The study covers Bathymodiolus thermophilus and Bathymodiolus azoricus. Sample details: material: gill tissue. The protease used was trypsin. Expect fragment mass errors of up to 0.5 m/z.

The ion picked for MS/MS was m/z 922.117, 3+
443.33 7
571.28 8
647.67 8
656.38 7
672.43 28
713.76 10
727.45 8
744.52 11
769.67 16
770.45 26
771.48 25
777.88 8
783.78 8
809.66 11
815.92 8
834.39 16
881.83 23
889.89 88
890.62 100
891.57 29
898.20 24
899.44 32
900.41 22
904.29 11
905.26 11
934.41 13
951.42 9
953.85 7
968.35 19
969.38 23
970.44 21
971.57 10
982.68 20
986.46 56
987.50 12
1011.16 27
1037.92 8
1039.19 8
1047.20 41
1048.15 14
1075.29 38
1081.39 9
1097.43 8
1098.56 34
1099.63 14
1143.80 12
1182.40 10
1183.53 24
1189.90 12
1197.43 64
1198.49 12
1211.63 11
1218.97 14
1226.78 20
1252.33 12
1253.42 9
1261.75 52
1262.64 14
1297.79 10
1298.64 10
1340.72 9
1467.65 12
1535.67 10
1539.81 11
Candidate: SQGGASQQGGQPQQQAQQAQVTQAQPK
How sure: confident
Mods: none
Molecular formula: C111H182N40O43
Calculated mass: 2763.3284 Da
Explained intensity: 54%
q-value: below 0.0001
Peak assignments:
  443.33 y4
  571.28 y5
  672.43 y6
  899.44 y8
  1098.56 y10
  1226.78 y11
  1297.79 y12
  713.76 y13++
  777.88 y14++
  889.89 y16++
  953.85 y17++
  982.68 y18++
  1011.16 y19++
  1075.29 y20++
  744.52 b8
  986.46 b11
  1211.63 b13
  1467.65 b15
  898.20 b18++
  1047.20 b21++
  1097.43 b22++
  1197.43 b24++
  727.45 b8-NH3
  968.35 b11-H2O
  969.38 b11-NH3
  1252.33 b25-H2O++
  900.41 y8 iso1
  987.50 b11 iso1
  1099.63 y10 iso1
  1298.64 y12 iso1